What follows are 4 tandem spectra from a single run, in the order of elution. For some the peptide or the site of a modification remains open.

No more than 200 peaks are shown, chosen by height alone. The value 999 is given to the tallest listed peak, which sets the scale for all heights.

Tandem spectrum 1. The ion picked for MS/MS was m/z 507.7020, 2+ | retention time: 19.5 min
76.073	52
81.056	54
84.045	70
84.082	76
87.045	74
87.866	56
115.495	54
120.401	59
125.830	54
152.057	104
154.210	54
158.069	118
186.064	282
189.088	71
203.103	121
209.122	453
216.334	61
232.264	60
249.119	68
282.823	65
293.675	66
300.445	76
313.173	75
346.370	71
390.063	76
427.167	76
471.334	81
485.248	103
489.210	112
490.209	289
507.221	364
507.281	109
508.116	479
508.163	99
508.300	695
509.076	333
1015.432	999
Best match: unknown

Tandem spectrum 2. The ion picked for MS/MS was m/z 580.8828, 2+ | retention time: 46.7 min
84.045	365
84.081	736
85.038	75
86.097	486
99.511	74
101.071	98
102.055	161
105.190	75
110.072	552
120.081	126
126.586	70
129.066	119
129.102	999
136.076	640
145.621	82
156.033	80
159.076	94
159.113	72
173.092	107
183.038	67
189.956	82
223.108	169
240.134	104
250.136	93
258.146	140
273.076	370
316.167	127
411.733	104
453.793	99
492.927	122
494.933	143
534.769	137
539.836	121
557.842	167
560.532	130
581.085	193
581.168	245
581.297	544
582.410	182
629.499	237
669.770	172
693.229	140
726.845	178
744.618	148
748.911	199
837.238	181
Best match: no confident match

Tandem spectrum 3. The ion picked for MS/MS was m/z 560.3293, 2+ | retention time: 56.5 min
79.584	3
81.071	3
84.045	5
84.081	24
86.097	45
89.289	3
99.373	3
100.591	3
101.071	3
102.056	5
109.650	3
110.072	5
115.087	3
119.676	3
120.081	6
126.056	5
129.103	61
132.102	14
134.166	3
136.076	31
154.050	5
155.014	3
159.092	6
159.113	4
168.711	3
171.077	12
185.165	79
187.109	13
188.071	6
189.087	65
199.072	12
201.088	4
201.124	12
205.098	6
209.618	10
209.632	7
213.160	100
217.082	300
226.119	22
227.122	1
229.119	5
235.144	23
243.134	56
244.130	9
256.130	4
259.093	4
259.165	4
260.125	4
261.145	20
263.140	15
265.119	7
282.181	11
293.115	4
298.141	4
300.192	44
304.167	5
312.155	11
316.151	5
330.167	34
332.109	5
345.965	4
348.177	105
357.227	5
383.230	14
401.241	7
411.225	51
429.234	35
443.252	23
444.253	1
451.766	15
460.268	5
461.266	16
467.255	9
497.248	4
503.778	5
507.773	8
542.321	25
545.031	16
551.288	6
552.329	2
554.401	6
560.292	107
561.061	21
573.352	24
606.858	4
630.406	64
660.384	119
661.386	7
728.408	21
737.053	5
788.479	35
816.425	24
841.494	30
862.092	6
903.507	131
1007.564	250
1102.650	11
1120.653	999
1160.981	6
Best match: no confident match

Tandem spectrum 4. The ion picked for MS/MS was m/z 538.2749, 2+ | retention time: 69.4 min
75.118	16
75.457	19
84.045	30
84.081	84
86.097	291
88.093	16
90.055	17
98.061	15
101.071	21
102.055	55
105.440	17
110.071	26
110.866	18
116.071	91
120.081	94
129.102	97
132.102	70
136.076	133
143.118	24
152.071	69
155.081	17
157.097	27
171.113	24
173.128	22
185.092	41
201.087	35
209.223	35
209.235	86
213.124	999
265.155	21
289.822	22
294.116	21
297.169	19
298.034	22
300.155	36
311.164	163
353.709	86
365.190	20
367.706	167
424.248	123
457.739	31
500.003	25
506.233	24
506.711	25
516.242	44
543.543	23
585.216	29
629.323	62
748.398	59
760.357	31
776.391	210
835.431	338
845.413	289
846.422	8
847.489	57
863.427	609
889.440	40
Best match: RETELFSPP [95%]
Share of listed intensity explained: 65%; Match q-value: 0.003; Taxon: Homo sapiens
Explained peaks:
116.071: y1
213.124: y2
300.155: y3
516.242: b4
629.323: b5
776.391: b6
863.427: b7
98.061: y1-H2O
845.413: b7-H2O
748.398: a6
835.431: a7
157.097: internal-SP-CO
185.092: internal-SP
84.045: imm. E-H2O
86.097: imm. L/I
102.055: imm. E
120.081: imm. F
846.422: b7-H2O M+1

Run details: Sample organism: Homo sapiens. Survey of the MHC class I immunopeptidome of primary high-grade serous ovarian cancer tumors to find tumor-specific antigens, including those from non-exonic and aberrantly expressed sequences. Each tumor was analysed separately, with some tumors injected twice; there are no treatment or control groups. Tumor homogenized in CHAPS lysis buffer; MHC class I peptides immunoprecipitated with W6/32 antibody beads, dried; nano-LC C18 56-min gradient on Q Exactive HF, data-dependent top-20 MS/MS. Conditions of this sample: material: ovarian tumor tissue; clinical group: high-grade serous ovarian carcinoma; extract: MHC class I immunoprecipitated peptides (W6/32). No protease was used to prepare these peptides. Instrument | Q Exactive HF.